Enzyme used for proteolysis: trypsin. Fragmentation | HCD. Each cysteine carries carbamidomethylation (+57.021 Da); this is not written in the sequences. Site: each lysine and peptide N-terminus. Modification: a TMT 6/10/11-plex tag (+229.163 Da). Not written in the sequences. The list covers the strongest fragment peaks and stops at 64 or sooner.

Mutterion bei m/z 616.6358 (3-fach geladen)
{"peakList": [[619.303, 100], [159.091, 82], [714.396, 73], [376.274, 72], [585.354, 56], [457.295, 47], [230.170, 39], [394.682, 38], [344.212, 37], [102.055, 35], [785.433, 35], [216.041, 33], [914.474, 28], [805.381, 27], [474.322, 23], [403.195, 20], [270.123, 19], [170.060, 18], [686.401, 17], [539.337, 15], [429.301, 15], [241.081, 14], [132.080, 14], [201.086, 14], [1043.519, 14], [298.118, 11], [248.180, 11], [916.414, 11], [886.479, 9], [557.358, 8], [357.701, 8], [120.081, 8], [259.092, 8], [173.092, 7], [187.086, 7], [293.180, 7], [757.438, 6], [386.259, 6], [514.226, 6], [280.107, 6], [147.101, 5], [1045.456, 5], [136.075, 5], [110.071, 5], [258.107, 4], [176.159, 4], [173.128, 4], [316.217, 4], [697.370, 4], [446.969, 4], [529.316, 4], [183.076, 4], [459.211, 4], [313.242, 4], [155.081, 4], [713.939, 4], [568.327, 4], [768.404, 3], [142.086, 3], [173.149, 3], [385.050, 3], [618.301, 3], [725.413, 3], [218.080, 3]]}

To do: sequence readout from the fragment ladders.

The uncharged mass of the precursor at m/z 616.6358 (3+) is 1846.886 Da.

y-ion series, C-terminus onward, starting at 19.018 (water plus a proton):
y1 376.274: +357.256 = K(+229.16)
y2 619.303: +243.029 = Y(+79.97)
y3 805.381: +186.078 = W
The whole peptide (MH+) lies 1042.51 above the last y ion, matching a stretch that the mass alone does not identify

Reading the b ions from the N-terminus, with a proton (1.007) as the start:
b1 344.212: +343.205 = N with the terminal +229.16
b2 457.295: +113.083 = L/I
b3 585.354: +128.059 = Q
b4 714.396: +129.042 = E
b5 785.433: +71.037 = A
b6 914.474: +129.041 = E
b7 1043.519: +129.045 = E
Remaining mass between the last b ion and MH+ - H2O: 786.36 = a stretch that the mass alone does not identify

The assignment is NLQEAEEWY(ph)K, and calculation gives its mass as 1846.891 Da. Note that the steps do not separate L from I.

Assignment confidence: firm, 99%
Fragment annotation: 619.303 -> y2, 159.091 -> imm(W), 714.396 -> b4, 376.274 -> y1, 585.354 -> b3, 457.295 -> b2, 230.170 -> intact tag, 394.682 -> y3-NH3++, 344.212 -> b1, 102.055 -> imm(E), 785.433 -> b5, 216.041 -> imm(Y(ph)), 914.474 -> b6, 805.381 -> y3, 403.195 -> y3++, 686.401 -> a4, 429.301 -> a2, 241.081 -> int EE-H2O, 201.086 -> int EA, 1043.519 -> b7, 916.414 -> y4-H2O, 886.479 -> a6, 557.358 -> a3, 259.092 -> int EE, 173.092 -> int EA-CO, 757.438 -> a5, 1045.456 -> y5-H2O, 136.075 -> imm(Y), 258.107 -> int QE, 316.217 -> a1, 697.370 -> b4-NH3, 183.076 -> int EA-H2O, 568.327 -> b3-NH3, 768.404 -> b5-NH3